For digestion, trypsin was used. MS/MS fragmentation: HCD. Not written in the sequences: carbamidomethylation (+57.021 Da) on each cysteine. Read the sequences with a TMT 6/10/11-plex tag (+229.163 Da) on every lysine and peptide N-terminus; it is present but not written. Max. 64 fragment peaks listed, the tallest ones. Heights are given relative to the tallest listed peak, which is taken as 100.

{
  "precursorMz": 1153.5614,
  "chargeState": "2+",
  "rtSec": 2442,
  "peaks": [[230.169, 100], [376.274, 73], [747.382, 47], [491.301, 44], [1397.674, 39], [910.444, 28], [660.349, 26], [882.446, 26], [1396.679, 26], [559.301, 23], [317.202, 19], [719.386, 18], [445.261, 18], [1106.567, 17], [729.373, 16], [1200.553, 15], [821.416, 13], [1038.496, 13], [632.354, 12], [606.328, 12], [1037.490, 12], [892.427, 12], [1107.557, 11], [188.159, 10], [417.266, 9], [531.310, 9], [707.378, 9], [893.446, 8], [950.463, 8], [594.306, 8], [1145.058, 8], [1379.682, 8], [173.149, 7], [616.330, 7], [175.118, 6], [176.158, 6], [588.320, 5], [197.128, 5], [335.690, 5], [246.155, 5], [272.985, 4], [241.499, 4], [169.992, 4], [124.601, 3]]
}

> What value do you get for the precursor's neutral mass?
Multiplying (m/z − 1.00728) by 2 gives a neutral mass of 2305.108 Da.

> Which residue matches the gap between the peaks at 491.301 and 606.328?
Observed difference: 115.027. Matching residue: aspartate (D). Residue mass: 115.027.

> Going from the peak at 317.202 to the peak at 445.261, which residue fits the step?
With a residue mass of 128.059, glutamine (Q) matches the gap of 128.059.

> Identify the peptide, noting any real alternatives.
SQNTSYPVYSENTDDK
Confidence: high
Lower-ranked matches: nothing close

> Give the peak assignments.
m/z 197.128: internal PV
m/z 230.169: cleaved tag
m/z 317.202: b1
m/z 376.274: y1
m/z 417.266: a2
m/z 445.261: b2
m/z 491.301: y2
m/z 531.310: a3
m/z 559.301: b3
m/z 588.320: y3-H2O
m/z 606.328: y3
m/z 632.354: a4
m/z 660.349: b4
m/z 707.378: y4
m/z 719.386: a5
m/z 729.373: b5-H2O
m/z 747.382: b5
m/z 821.416: y5
m/z 882.446: a6
m/z 892.427: b6-H2O
m/z 910.444: b6
m/z 950.463: y6
m/z 1037.490: y7
m/z 1038.496: y7+i
m/z 1106.567: b8
m/z 1200.553: y8
m/z 1396.679: y10
m/z 1397.674: y10+i

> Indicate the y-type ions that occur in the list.
y1, y2, y3, y4, y5, y6, y7, y8 and y10.

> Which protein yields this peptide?
Adenomatous polyposis coli protein (Apc, Q61315, Mus musculus), residues 1068 to 1083.

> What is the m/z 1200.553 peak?
m/z 1200.553 is labelled y8, which refers to the last 8 residues (YSENTDDK), charge 1+.

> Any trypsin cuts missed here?
There are none.